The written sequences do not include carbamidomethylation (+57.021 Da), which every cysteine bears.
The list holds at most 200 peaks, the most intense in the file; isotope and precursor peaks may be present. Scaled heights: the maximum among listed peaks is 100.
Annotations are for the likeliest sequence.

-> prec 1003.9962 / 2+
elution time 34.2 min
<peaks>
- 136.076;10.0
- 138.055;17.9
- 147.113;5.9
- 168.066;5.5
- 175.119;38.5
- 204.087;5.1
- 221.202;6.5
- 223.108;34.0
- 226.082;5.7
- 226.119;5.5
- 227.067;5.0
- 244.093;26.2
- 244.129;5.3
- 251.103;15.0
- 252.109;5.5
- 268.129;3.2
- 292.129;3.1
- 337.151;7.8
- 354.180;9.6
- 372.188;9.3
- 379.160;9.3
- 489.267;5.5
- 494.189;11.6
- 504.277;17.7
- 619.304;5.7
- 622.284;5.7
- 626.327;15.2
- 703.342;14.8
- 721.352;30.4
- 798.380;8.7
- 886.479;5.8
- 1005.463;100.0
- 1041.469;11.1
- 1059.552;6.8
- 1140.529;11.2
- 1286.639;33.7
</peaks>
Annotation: Y immonium 136.076 | y1 147.113 | a2 223.108 | int QD 244.093 | int DK 244.129 | b2 251.103 | int HN 252.109 | int YQ 292.129 | int QDK 372.188 | b3 379.160 | y4 489.267 | b4 494.189 | b5 622.284 | y5 626.327 | b6-H2O 703.342 | b6 721.352 | y7 886.479 | y11 1286.639
Best match: SYQDKVPSTDFLHNEVK
Confidence: 0.99
PTMs: none
Calculated monoisotopic mass: 2005.9745 Da
Mass error: +1.7 ppm
Bond coverage: 9 of 16
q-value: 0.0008
From protein: SMB domain-containing protein (F6VTD3)
Position in protein: 292-308
Neutral mass: 2005.978 Da
Termini: one end was not made by the enzyme

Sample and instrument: The specimen is from Equus caballus. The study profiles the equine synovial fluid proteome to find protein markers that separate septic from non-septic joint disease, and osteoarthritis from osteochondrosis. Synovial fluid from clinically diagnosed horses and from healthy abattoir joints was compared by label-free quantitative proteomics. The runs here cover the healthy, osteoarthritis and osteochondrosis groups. Experimental condition: material: synovial fluid; health: healthy; collection: post mortem, abattoir; extract: ProteoMiner low-abundance protein enrichment, on-bead tryptic digest. Cleaved with trypsin. Source instrument: Q Exactive.